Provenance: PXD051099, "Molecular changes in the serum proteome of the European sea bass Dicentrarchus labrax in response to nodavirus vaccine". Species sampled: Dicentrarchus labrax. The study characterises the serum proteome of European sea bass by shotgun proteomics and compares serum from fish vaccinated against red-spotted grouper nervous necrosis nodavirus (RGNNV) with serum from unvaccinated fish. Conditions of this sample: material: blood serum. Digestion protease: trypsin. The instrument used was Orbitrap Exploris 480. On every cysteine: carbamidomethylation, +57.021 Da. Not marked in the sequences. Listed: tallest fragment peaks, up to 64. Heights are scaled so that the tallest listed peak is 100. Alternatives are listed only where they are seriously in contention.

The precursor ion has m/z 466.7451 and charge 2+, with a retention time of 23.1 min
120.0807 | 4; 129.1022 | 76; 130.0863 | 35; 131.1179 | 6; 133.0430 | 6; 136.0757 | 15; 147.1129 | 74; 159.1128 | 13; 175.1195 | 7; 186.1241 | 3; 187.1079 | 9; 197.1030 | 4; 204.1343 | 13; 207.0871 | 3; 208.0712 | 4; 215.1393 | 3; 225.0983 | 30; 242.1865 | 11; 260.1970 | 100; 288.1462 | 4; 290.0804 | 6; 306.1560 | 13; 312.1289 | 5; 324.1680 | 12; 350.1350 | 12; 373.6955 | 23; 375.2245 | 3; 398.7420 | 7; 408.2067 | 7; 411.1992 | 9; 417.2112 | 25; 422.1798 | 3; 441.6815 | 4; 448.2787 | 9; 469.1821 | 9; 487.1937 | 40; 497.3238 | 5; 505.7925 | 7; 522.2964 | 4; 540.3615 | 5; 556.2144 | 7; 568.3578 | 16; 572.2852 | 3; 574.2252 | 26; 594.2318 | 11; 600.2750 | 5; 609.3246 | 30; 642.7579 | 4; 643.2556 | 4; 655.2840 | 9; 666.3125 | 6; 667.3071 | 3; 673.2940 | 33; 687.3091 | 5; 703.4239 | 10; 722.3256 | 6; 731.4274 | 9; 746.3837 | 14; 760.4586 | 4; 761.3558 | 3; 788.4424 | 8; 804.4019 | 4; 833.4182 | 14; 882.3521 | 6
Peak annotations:
147.1129 → y1
260.1970 → y2
375.2245 → y3
522.2964 → y4
609.3246 → y5
746.3837 → y6
373.6955 → y6^2
833.4182 → y7
417.2112 → y7^2
187.1079 → b2
324.1680 → b3
411.1992 → b4
673.2940 → b6
129.1022 → y1-H2O
130.0863 → y1-NH3
242.1865 → y2-H2O
408.2067 → y7-H2O^2
306.1560 → b3-H2O
655.2840 → b6-H2O
159.1128 → a2
197.1030 → internal-SH-CO
207.0871 → internal-SH-H2O
225.0983 → internal-SH
312.1289 → internal-SHS
350.1350 → internal-SFD
487.1937 → internal-HSFD
120.0807 → imm. F
Peptide candidates:
* VSHSFDIK (0.99)
Mods: none
Molecular formula: C42H65N11O13
Calculated monoisotopic mass: 931.4763 Da
Explained intensity: 70%
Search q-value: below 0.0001
Taxon: Dicentrarchus labrax
Order not shown by the fragments: none
Likely interfering peptide: LCELCKGDCSR (3+), giving y1 175.1195, y3 422.1798, y5 594.2318, y6 722.3256, y7 882.3521